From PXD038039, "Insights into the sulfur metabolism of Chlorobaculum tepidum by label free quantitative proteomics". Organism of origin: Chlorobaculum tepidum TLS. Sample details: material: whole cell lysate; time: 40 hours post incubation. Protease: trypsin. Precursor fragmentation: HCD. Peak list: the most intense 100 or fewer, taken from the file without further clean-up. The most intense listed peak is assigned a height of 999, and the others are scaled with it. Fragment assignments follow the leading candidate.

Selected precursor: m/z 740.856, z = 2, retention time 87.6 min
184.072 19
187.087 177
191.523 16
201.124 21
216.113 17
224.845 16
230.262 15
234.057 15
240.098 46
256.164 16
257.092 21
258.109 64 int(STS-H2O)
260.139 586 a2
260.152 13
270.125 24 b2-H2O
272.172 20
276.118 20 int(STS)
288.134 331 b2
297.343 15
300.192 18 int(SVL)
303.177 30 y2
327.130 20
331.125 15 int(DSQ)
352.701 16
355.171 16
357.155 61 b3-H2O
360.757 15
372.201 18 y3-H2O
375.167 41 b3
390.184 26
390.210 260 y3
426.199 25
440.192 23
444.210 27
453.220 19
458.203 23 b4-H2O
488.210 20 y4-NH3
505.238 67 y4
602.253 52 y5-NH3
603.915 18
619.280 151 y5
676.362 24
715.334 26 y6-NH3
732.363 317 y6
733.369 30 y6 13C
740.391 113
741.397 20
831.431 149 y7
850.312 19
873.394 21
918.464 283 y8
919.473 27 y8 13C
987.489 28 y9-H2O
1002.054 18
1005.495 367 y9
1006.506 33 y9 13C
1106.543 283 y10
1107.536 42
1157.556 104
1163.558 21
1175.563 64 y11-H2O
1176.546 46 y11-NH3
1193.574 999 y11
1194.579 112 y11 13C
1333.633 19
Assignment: TWSTSSVLNDSQR
Posterior probability: 0.99
Could also be: none found
Mods: none
Calculated monoisotopic mass: 1479.6954 Da
Intensity explained: 81%
Protein match: Glycosyltransferase (CT1415, Q8KCK0)
Protein's organism: Chlorobaculum tepidum
Order taken from the database: T1-W2, Q12-R13